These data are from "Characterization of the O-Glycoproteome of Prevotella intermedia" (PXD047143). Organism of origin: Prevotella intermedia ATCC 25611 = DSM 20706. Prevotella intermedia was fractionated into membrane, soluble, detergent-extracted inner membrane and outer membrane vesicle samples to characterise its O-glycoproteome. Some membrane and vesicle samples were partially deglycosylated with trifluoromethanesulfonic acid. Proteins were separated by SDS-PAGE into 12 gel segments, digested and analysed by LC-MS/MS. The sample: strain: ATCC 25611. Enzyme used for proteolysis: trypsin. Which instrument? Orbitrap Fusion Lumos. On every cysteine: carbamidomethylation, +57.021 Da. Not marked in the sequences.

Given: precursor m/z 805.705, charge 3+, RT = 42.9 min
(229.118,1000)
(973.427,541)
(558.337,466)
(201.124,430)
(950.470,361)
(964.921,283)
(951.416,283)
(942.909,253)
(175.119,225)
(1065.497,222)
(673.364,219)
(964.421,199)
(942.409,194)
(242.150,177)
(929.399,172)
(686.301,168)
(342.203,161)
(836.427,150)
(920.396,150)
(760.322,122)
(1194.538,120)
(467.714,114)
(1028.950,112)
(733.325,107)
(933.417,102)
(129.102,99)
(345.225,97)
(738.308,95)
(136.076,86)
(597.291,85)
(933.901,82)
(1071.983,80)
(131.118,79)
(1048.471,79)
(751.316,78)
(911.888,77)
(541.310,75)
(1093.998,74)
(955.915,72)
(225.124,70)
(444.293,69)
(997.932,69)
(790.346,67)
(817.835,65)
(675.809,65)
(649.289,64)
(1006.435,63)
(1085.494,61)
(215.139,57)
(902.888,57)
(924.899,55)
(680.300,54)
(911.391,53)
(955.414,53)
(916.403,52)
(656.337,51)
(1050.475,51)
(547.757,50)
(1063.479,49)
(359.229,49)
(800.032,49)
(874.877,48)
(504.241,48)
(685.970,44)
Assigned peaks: 129.102 = a1, 136.076 = Y immonium, 175.119 = y1, 675.809 = b11 2+, 733.325 = b12 2+, 790.346 = b13 2+, 800.032 = precursor-NH3 3+, 836.427 = y7, 950.470 = y8, 1048.471 = y18 2+
Interpretation: [+43.0058]-LYNSRQPYNNGDNM[+15.9949]DTAKVR (prob. 30%)